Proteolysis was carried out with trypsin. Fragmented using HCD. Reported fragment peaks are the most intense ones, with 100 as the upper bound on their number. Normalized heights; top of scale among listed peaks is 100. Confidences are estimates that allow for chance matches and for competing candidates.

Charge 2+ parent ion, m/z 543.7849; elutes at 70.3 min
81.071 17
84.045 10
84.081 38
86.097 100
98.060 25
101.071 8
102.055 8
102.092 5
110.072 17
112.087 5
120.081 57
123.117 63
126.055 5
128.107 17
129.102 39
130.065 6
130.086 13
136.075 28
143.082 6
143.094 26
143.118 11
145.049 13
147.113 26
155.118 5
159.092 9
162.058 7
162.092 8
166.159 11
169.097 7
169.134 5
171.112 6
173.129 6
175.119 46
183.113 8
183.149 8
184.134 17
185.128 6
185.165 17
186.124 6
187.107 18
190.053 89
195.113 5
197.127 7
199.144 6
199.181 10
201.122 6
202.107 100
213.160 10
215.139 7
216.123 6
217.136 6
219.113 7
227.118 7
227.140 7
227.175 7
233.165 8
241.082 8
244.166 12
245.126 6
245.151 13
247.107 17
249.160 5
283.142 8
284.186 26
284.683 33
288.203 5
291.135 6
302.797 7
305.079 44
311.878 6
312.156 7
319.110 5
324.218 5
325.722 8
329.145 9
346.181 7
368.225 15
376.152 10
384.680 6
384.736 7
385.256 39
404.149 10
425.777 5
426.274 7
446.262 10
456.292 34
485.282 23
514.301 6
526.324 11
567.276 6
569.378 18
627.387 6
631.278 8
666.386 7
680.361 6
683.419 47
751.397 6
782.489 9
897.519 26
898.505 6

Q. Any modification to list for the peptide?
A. Yes. The peptide carries the following: acetylation on the N-terminus and oxidation on M1.

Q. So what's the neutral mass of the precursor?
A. 1085.555 Da, calculated as (m/z − 1.00728) × 2.

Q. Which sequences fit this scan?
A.
1. [Acetyl]-M[Oxidation]DVNLAPLR - high

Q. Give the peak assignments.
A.
86.097 → L/I immonium
112.087 → R-NH3 immonium
162.058 → a1
175.119 → y1
190.053 → b1
241.082 → b2-CH4SO
288.203 → y2
305.079 → b2
329.145 → int DVN
368.225 → y3-NH3
376.152 → a3
385.256 → y3
404.149 → b3
456.292 → y4
567.276 → b5-CH4SO
569.378 → y5
631.278 → b5
666.386 → y6-NH3
683.419 → y6
782.489 → y7
897.519 → y8

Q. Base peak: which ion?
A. The ion at m/z 86.097 is L/I immonium, corresponding to the immonium ion of leucine or isoleucine.

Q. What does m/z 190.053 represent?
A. m/z 190.053 is due to b1, that is, the first residue (M), charge 1+.

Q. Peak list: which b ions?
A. b1, b2, b3 and b5.